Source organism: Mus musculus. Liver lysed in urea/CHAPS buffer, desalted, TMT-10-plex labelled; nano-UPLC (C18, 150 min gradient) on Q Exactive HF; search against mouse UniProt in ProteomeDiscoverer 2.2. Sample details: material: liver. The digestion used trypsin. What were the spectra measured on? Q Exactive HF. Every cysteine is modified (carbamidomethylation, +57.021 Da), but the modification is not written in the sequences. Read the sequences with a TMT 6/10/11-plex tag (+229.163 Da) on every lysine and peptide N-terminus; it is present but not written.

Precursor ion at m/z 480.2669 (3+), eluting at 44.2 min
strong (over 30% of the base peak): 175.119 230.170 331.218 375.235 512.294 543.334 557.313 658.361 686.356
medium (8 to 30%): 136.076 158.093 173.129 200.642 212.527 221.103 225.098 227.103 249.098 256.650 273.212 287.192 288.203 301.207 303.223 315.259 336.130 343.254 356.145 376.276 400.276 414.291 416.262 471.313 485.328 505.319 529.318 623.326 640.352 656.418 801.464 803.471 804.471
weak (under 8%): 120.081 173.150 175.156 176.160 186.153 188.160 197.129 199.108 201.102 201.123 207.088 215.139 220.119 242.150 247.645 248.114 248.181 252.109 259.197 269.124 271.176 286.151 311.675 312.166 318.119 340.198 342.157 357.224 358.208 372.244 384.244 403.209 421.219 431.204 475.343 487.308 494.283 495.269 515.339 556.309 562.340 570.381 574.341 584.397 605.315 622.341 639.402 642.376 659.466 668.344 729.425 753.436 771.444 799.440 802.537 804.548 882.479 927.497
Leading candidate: TPEELQHSLR
Posterior probability: 99%
Modified residues: only the fixed ones
Molecular formula: C59[13C]4H104N17[15N]O20
Calculated mass: 1437.7779 Da
Explained intensity: 61%
Order not fixed by the main ion series: P2-E3
Fragment assignments: {"tag ion": 230.170, "b1": 331.218, "y1": 175.119, "b4": 686.356, "b3": 557.313, "y4": 512.294, "y3": 375.235, "a4": 658.361, "y5": 640.352, "a3": 529.318, "y5-NH3": 623.326, "a1": 303.223, "y1-NH3": 158.093, "HS internal": 225.098, "SL-CO internal": 173.129, "y4²⁺": 256.650, "PE internal": 227.103, "PEE internal": 356.145, "y2": 288.203, "a2": 400.276, "y6": 753.436, "PE-CO internal": 199.108, "b5": 799.440, "SL internal": 201.123, "LQ internal": 242.150, "y5-NH3²⁺": 312.166, "y5-H2O": 622.341, "b4-H2O": 668.344, "b6": 927.497, "y2-NH3": 271.176, "y4-NH3": 495.269, "HS-H2O internal": 207.088, "a5": 771.444, "y5-H2O²⁺": 311.675, "y3-NH3": 358.208, "y3-H2O": 357.224, "y4-H2O": 494.283, "y4-H2O²⁺": 247.645, "y7": 882.479}